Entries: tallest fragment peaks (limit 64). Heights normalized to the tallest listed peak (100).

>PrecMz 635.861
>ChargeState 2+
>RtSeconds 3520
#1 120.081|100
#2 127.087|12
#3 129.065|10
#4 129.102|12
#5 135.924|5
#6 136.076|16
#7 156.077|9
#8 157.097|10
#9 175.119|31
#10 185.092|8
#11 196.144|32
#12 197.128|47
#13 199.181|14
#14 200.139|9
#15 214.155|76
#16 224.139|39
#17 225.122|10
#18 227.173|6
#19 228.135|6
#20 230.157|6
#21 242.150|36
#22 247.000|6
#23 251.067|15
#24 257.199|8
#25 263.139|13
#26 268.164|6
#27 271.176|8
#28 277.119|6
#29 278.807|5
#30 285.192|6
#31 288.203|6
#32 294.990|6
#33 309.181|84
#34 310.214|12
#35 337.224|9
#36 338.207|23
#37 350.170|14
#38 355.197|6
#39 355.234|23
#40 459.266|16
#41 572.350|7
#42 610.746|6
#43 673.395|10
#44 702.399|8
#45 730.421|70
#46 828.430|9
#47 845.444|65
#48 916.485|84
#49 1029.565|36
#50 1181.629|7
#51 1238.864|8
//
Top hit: QLIAN(+0.98)GTLGNIR
Estimated confidence: near certain, 99%
Modifications: deamidation on N5
Chemical formula: C54H95N17O18
Matched intensity: 55%
Bonds covered: 9 of 11
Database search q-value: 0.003
From protein: Oxidoreductase (GCM10007049_23210, A0A918Q1T4)
Location: 151-162
Protein's organism: Echinicola pacifica
Residues whose order the peaks leave open: Q1-L2, G9-N10
Fragment ions: 175.119 [y1]; 288.203 [y2]; 459.266 [y4]; 572.350 [y5]; 673.395 [y6]; 730.421 [y7]; 845.444 [y8]; 916.485 [y9]; 1029.565 [y10]; 242.150 [b2]; 355.234 [b3]; 271.176 [y2-NH3]; 828.430 [y8-NH3]; 224.139 [b2-H2O]; 225.122 [b2-NH3]; 337.224 [b3-H2O]; 338.207 [b3-NH3]; 214.155 [a2]; 199.181 [internal-LI-CO]; 200.139 [internal-NI-CO]; 227.173 [internal-LI]; 228.135 [internal-NI]

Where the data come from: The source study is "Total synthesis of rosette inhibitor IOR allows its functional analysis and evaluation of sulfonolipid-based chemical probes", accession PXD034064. Photoaffinity probe (7.5 µM) labelling with UV crosslinking, then click chemistry to biotin-TAMRA. Streptavidin enrichment with on-bead trypsin/Lys-C digestion, or in-gel digestion. Nano-LC on a 50 cm C18 column, DDA on Q Exactive Plus/HF. The digesting enzyme was trypsin.